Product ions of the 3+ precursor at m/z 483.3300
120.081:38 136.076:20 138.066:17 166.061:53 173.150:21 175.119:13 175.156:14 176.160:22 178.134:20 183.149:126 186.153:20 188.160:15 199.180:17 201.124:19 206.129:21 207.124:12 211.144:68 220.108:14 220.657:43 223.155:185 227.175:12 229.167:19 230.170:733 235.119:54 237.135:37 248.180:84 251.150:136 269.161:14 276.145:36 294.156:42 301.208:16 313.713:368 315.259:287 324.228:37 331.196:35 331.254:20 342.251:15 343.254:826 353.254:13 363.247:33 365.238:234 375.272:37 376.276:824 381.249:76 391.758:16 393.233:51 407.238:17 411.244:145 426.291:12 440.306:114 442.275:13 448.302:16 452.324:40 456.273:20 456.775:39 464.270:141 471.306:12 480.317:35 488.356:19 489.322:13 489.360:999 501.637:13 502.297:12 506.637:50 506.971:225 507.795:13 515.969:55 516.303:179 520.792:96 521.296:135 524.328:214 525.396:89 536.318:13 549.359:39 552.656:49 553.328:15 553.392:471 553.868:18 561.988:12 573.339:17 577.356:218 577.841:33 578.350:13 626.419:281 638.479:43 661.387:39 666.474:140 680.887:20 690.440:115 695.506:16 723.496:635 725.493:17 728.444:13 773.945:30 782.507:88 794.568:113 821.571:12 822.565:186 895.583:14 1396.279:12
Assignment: [+229.1629]-IPILGVHLK[+229.1629]
Confidence: almost certain, 99%
Mods: a TMT 6/10/11-plex tag on the N-terminus and a TMT 6/10/11-plex tag on K9
Elemental formula: C64[13C]8H124N14[15N]2O14
Calculated monoisotopic mass: 1446.9692 Da
Intensity explained: 70%
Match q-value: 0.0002
Measured neutral mass: 1446.968 Da
Marked peaks: 376.28 (y1), 489.36 (y2), 626.42 (y3), 313.71 (y3²⁺), 725.49 (y4), 363.25 (y4²⁺), 782.51 (y5), 391.76 (y5²⁺), 448.30 (y6²⁺), 343.25 (b1), 440.31 (b2), 553.39 (b3), 666.47 (b4), 723.50 (b5), 822.57 (b6), 480.32 (b7²⁺), 471.31 (b7-H2O²⁺), 315.26 (a1), 525.40 (a3), 638.48 (a4), 695.51 (a5), 794.57 (a6), 183.15 (int. PI-CO), 199.18 (int. IL-CO), 211.14 (int. PI), 223.16 (int. HL-CO), 227.18 (int. IL), 237.14 (int. VH), 251.15 (int. HL), 294.16 (int. GVH), 324.23 (int. PIL), 381.25 (int. PILG), 407.24 (int. LGVH), 230.17 (cleaved tag)

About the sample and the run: The sample analysed here came from Homo sapiens. Experimental condition: material: lung tissue; clinical group: never-smoker lung adenocarcinoma without EGFR or ALK alteration; extract: tryptic peptides, high-pH reversed-phase fraction, global proteome; fraction: 13. Cleavage enzyme: trypsin. Instrument used: Q Exactive. Fragmentation used: HCD.